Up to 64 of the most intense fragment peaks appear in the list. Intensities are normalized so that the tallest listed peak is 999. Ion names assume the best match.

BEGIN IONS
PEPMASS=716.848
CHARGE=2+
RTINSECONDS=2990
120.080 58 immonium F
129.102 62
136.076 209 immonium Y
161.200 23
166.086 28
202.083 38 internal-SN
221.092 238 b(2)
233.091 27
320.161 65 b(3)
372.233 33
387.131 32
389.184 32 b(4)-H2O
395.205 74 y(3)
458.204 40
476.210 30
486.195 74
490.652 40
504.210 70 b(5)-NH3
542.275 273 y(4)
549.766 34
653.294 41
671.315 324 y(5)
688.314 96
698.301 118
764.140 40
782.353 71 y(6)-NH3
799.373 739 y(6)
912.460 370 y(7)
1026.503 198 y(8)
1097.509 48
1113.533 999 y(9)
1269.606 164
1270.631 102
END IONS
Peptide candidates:
1) YGVSNLQEFRYG, 0.99
Molecular formula: C65H93N17O20; Calculated mass: 1431.6783 Da; Intensity explained: 78%; Precursor neutral mass: 1431.681 Da; Residues the ladder does not order: Y1-G2, R10-G12

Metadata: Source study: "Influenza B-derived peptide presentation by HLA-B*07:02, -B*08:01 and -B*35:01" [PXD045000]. Sampled organism(s): Homo sapiens. Cryomilled cell lysis, HLA-I immunoaffinity purification with W6/32, acid elution, RP-HPLC fractionation pooled into 9 pools, iRT peptides spiked; DDA LC-MS/MS on Q Exactive Plus. The sample: strain: C1R.B*07:02; material: B-lymphoblastoid cells; genotype: transfected with HLA-B*07:02; treatment: uninfected; extract: HLA class I peptides immunopurified with W6/32 antibody; fraction: pool 9. The samples were not digested with a protease.